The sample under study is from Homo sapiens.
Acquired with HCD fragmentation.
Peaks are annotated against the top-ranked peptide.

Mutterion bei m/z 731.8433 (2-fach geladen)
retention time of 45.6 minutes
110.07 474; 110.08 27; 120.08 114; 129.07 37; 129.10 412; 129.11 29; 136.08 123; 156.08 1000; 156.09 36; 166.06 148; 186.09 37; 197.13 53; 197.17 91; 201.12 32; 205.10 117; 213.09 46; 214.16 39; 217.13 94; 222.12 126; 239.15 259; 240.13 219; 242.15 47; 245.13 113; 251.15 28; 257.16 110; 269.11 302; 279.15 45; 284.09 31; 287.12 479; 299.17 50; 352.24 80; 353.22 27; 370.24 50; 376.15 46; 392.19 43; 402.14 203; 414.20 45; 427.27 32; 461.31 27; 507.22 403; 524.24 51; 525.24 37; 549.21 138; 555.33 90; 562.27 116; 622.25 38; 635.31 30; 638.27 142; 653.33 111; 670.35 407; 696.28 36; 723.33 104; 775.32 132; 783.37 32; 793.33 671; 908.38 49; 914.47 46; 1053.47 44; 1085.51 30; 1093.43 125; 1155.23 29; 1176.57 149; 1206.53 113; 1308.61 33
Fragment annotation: 156.08 (y1), 287.12 (y2), 402.14 (y3), 549.21 (y4), 696.28 (y5), 793.33 (y6), 1093.43 (y9), 1206.53 (y10), 257.16 (b2), 370.24 (b3), 427.27 (b4), 555.33 (b5), 670.35 (b6), 914.47 (b8), 1176.57 (b10), 269.11 (y2-H2O), 775.32 (y6-H2O), 239.15 (b2-H2O), 240.13 (b2-NH3), 352.24 (b3-H2O), 353.22 (b3-NH3), 653.33 (b6-NH3), 723.33 (parent-NH3^2), 186.09 (internal GQ), 213.09 (internal DP), 214.16 (internal QL-CO), 217.13 (internal PF-CO), 242.15 (internal QL), 245.13 (internal PF), 299.17 (internal QLG), 392.19 (internal PFF), 414.20 (internal LGQD), 507.22 (internal DPFF), 638.27 (internal PFFDM), 110.07 (immonium H), 120.08 (immonium F)
Proposed sequence: KQLGQDPFFDMH
How sure: 99%
PTMs: none
Calculated monoisotopic mass: 1461.6711 Da
Matched intensity: 77%
Cleavages seen: 10 of 11
Precursor neutral mass: 1461.672 Da
Stretches of unproven order: K1-Q2